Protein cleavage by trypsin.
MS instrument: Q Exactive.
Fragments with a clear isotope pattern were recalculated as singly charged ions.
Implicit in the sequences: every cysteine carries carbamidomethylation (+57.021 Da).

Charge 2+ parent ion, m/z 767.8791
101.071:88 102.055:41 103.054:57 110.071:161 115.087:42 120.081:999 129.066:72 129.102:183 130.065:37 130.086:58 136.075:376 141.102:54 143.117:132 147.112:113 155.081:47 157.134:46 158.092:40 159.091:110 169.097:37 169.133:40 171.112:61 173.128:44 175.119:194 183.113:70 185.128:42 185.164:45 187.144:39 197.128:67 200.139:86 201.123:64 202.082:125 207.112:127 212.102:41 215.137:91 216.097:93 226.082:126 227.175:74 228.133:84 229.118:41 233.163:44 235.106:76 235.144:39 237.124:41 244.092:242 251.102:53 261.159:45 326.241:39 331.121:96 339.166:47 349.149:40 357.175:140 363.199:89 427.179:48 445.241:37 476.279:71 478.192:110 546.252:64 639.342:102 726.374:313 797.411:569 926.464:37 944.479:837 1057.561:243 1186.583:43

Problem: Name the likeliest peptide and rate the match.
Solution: {"FSNELFASYLTSR": "99%"}

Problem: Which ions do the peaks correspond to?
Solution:
102.06 → imm E
120.08 → imm F
136.08 → imm Y
158.09 → y1-NH3
175.12 → y1
187.14 → internal LT-CO
197.13 → internal LT-H2O
202.08 → internal SN
207.11 → a2
215.14 → internal LT
216.10 → internal NE-CO
226.08 → internal NE-H2O
233.16 → internal LF-CO
235.11 → b2
244.09 → internal NE
251.10 → internal SY
261.16 → internal LF
331.12 → internal SNE
339.17 → internal NEL-H2O
349.15 → b3
357.18 → internal NEL
363.20 → y3
476.28 → y4
478.19 → b4
639.34 → y5
726.37 → y6
797.41 → y7
926.46 → y8-H2O
944.48 → y8
1057.56 → y9

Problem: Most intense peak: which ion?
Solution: For m/z 120.081, the assignment is imm F: the immonium ion of phenylalanine.

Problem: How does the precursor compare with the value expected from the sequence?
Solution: -1.8 ppm, based on a calculated m/z of 767.8805.